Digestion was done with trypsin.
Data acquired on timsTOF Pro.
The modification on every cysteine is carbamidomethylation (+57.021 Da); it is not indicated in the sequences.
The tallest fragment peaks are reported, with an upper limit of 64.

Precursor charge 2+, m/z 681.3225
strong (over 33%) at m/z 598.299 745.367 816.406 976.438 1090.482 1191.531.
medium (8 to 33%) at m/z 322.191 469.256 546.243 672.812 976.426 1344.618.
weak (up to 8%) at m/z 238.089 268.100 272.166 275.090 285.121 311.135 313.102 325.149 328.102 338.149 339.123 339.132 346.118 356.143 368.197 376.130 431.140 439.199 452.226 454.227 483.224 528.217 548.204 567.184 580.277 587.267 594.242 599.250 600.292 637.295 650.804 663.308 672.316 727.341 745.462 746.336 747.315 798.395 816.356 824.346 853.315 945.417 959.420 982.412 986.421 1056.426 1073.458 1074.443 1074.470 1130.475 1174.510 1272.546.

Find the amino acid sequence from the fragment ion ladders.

Precursor m/z 681.3225, charge 2+, neutral mass 1360.630 Da.

y ions: C-terminus first, starting mass water plus a proton (19.018):
y2 322.191: +303.173 = a gap that fits F + R (order open)
y3 469.256: +147.065 = F
y4 598.299: +129.043 = E
y5 745.367: +147.068 = F
y6 816.406: +71.039 = A
y7 976.438: +160.032 = C(+57.02)
y8 1090.482: +114.044 = N
y9 1191.531: +101.049 = T
Going from the last y ion to the whole peptide (MH+): 170.11 = a gap that fits A + V, or G + L/I (order open)

Partial sequence: {170.11}TNCAFEF{303.173}.

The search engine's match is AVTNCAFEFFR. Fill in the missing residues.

- AV: calculated 170.106, observed 170.11
- FR: calculated 303.170, observed 303.173
Total: 1360.623 Da calculated, 1360.630 Da from the precursor.

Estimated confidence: 0.99
Fragment assignments: y2 at 322.191; internal-NCA at 346.118; b4-H2O at 368.197; internal-TNC at 376.130; y3-NH3 at 452.226; y3 at 469.256; b5-H2O at 528.217; b5 at 546.243; y9-H2O++ at 587.267; y4 at 598.299; y10-NH3++ at 637.295; precursor-H2O++ at 672.316; precursor-NH3++ at 672.812; y5 at 745.367; b7-H2O at 746.336; b7-NH3 at 747.315; y6-H2O at 798.395; y6 at 816.406; y7-NH3 at 959.420; y7 at 976.438; y8-NH3 at 1073.458; y8-NH3 isotope at 1074.470; y8 at 1090.482; y9-NH3 at 1174.510; y9 at 1191.531